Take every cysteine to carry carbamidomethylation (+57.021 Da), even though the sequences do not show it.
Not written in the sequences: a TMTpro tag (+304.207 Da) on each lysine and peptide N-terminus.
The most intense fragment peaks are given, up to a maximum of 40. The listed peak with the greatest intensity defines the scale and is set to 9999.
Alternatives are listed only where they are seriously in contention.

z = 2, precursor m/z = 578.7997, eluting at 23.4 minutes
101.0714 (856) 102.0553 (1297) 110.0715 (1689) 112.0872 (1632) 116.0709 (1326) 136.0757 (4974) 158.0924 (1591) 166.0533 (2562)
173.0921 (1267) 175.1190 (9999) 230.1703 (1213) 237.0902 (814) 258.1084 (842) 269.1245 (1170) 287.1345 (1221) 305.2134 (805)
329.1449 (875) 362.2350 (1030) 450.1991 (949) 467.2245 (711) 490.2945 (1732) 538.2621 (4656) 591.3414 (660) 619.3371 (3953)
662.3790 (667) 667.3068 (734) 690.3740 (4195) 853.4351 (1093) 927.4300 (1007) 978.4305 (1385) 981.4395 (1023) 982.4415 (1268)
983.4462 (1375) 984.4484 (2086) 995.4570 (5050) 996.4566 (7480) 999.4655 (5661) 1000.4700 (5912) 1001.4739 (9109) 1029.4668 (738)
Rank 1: GQEAYER
Est. probability: 0.99
PTMs: only the fixed ones
Precursor mass error: +0.3 ppm
Explained intensity: 45%
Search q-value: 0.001
Protein match: Non-lysosomal glucosylceramidase (GBA2, Q9HCG7)
Species: Homo sapiens
Neutral mass: 1155.585 Da
Labelled peaks: 101.0714 = imm Q, 102.0553 = imm E, 112.0872 = imm R-NH3, 136.0757 = imm Y, 158.0924 = y1-NH3, 175.1190 = y1, 287.1345 = y2-NH3, 305.2134 = cleaved tag, 329.1449 = int(QEA), 362.2350 = b1, 450.1991 = y3-NH3, 467.2245 = y3, 490.2945 = b2, 538.2621 = y4, 591.3414 = a3, 619.3371 = b3, 662.3790 = a4, 667.3068 = y5, 690.3740 = b4, 853.4351 = b5

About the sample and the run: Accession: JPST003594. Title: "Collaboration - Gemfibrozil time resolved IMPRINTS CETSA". The sample is from Homo sapiens. The sample: strain: PC3; fraction: 17. The proteins had been digested by trypsin. Instrument = Q Exactive; fragmentation = HCD.